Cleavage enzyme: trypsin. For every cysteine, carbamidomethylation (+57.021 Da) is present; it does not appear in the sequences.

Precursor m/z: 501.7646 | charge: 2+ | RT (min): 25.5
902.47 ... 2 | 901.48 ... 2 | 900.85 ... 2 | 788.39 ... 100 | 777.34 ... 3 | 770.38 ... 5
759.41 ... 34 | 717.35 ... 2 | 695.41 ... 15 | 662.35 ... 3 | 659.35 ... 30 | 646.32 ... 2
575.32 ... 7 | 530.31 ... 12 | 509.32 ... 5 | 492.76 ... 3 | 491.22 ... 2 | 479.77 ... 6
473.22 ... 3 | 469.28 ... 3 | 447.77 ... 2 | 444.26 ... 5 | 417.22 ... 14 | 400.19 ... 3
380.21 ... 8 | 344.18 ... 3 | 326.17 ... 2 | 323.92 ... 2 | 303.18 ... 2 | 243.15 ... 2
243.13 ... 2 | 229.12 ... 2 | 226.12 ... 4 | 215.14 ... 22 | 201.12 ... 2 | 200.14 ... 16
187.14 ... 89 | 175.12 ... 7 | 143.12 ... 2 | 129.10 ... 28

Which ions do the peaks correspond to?
788.39 is y6; 187.14 is a2; 659.35 is y5; 215.14 is b2; 417.22 is y3; 530.31 is y4; 175.12 is y1; 770.38 is y6-H2O; 344.18 is b3; 473.22 is b4; 492.76 is parent-H2O^2; 400.19 is y3-NH3; 303.18 is y2; 902.47 is y7 iso1; 901.48 is y7; 243.13 is internal LE; 326.17 is b3-H2O

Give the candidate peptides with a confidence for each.
TLEEINQR
Reliability: confident

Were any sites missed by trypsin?
Zero missed sites.

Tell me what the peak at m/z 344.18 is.
The peak at m/z 344.18 is the ion b3, which here means the first 3 residues (TLE), charge 1+.